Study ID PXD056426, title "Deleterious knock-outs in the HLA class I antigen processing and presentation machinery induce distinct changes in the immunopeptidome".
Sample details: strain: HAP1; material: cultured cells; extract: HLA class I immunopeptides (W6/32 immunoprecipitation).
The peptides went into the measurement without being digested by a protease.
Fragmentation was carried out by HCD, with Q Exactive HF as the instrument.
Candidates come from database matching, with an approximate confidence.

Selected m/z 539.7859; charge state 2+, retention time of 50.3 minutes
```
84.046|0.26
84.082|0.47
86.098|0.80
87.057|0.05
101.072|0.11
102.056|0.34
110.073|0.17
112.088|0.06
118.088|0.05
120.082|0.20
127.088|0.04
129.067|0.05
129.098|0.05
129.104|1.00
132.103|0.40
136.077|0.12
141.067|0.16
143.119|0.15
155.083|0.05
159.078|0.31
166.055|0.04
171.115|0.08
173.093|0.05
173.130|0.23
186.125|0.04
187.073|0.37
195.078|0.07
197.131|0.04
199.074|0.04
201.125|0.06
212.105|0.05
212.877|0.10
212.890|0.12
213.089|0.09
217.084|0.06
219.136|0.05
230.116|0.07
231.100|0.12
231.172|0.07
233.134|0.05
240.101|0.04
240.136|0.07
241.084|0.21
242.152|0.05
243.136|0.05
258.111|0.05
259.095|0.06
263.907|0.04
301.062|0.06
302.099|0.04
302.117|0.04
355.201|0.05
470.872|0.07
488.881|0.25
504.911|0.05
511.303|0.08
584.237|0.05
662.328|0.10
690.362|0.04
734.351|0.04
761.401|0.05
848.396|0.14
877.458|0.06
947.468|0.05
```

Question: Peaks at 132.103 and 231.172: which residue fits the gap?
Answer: Gap: 99.069 | Match: valine (V) | Residue mass: 99.068

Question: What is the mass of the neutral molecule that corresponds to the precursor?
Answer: It comes to 1077.557 Da, via (m/z − 1.00728) × 2.

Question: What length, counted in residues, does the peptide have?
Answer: Peptide length = 10 residues.

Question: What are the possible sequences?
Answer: {"GEAGQKYNVL": 0.99}

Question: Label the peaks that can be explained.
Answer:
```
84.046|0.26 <immonium E-H2O>
84.082|0.47 <immonium K-NH3>
86.098|0.80 <immonium L/I>
87.057|0.05 <immonium N>
101.072|0.11 <immonium Q>
102.056|0.34 <immonium E>
110.073|0.17 <?>
112.088|0.06 <?>
118.088|0.05 <?>
120.082|0.20 <?>
127.088|0.04 <?>
129.067|0.05 <?>
129.098|0.05 <?>
129.104|1.00 <?>
132.103|0.40 <y1>
136.077|0.12 <immonium Y>
141.067|0.16 <?>
143.119|0.15 <?>
155.083|0.05 <?>
159.078|0.31 <a2>
166.055|0.04 <?>
171.115|0.08 <?>
173.093|0.05 <?>
173.130|0.23 <?>
186.125|0.04 <?>
187.073|0.37 <b2>
195.078|0.07 <?>
197.131|0.04 <?>
199.074|0.04 <?>
201.125|0.06 <?>
212.105|0.05 <?>
212.877|0.10 <?>
212.890|0.12 <?>
213.089|0.09 <?>
217.084|0.06 <?>
219.136|0.05 <?>
230.116|0.07 <a3>
231.100|0.12 <?>
231.172|0.07 <y2>
233.134|0.05 <?>
240.101|0.04 <b3-H2O>
240.136|0.07 <?>
241.084|0.21 <?>
242.152|0.05 <?>
243.136|0.05 <?>
258.111|0.05 <b3>
259.095|0.06 <?>
263.907|0.04 <?>
301.062|0.06 <?>
302.099|0.04 <?>
302.117|0.04 <?>
355.201|0.05 <?>
470.872|0.07 <?>
488.881|0.25 <?>
504.911|0.05 <?>
511.303|0.08 <?>
584.237|0.05 <?>
662.328|0.10 <?>
690.362|0.04 <?>
734.351|0.04 <b7>
761.401|0.05 <?>
848.396|0.14 <b8>
877.458|0.06 <?>
947.468|0.05 <b9>
```